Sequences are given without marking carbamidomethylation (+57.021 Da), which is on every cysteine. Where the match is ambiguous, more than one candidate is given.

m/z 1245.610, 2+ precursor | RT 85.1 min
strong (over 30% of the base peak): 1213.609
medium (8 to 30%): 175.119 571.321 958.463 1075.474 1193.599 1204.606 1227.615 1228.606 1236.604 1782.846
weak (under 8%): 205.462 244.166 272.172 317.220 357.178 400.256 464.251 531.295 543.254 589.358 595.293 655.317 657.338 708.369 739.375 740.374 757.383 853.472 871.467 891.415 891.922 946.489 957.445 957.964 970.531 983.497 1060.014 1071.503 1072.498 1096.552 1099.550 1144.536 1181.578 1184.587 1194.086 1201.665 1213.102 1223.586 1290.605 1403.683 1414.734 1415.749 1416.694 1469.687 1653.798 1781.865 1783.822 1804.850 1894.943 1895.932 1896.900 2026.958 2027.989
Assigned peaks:
317.220: y3
464.251: y4
595.293: y5
708.369: y6
1415.749: y13
1060.014: y19²⁺
1075.474: b9
1469.687: b13
1653.798: b15
1782.846: b16
891.922: b16²⁺
1895.932: b17
2026.958: b18
400.256: y4-CH4SO
1204.606: y11-NH3
1213.609: precursor-CH4SO²⁺
1236.604: precursor-H2O²⁺
Top candidate: EIEMASEERPPAQ[Deamidated]ALEIMM[Oxidation]GLK - 70%
Neutral mass: 2489.205 Da

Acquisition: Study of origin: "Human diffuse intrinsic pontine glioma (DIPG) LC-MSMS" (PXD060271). The biological source of the sample is Homo sapiens. The peptides result from digestion with trypsin. Fragmentation was carried out by HCD, with Q Exactive HF as the instrument.